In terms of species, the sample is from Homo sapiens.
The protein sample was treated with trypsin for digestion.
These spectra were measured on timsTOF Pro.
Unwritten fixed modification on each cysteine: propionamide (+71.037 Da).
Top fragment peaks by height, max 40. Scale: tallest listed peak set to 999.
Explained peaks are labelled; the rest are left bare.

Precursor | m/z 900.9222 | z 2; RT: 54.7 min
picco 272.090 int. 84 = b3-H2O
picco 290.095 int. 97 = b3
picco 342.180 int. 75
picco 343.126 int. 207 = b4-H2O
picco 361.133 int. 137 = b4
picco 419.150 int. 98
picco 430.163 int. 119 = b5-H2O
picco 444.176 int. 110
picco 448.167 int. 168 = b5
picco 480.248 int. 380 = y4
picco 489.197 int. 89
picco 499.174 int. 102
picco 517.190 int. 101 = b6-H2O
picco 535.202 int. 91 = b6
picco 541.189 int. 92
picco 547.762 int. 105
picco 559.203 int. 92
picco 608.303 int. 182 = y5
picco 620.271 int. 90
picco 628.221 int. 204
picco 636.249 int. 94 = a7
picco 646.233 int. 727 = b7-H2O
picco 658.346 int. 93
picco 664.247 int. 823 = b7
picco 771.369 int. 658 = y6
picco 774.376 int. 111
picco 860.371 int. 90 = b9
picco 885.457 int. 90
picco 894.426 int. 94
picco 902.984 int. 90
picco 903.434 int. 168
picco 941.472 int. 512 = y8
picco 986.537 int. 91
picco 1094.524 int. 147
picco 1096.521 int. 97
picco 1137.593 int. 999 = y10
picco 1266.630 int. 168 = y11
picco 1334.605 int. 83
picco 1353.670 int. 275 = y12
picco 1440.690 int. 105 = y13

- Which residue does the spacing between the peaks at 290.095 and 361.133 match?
  The gap comes to 71.038. The residue that fits is alanine (A), residue mass 71.037.

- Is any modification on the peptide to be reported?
  Nope.

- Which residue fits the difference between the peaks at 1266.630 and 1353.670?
  The spacing of 87.040 matches serine (S), whose residue mass is 87.032.

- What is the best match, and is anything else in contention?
  SDSASSEPVGIYQGFEK
Probability correct: 99%

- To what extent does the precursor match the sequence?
  Theoretical m/z 900.9180; mass error +4.7 ppm.

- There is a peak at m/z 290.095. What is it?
  Assignment for m/z 290.095: b3, i.e. the first 3 residues (SDS), charge 1+.

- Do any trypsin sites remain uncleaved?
  There are none.

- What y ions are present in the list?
  y4, y5, y6, y8, y10, y11, y12 and y13.